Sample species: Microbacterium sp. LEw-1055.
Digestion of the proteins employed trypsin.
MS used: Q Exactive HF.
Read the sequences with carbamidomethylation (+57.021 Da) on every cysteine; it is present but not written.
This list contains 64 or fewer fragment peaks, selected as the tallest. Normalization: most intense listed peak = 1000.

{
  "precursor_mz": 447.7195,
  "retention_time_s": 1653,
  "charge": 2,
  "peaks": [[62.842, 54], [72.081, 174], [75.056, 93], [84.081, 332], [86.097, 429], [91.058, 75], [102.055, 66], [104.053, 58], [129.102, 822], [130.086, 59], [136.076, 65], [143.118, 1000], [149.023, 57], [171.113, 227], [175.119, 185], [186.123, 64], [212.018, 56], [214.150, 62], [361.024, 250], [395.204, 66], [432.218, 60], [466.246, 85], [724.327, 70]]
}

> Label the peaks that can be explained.
y1 +R 175.119; y3 +GY 395.204; y4 +A 466.246; y6 +EE 724.327; b2 +GI 171.113; a2 143.118; Imm-L/I 86.097; Imm-E 102.055; Imm-Y 136.076

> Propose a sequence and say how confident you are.
GIEEAGYR - 98%

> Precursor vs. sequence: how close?
Expected m/z 447.7194; deviation +0.2 ppm.

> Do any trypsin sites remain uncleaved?
No missed cleavages.

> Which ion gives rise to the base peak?
For m/z 143.118, the assignment is a2: the first 2 residues (GI), charge 1+, minus CO.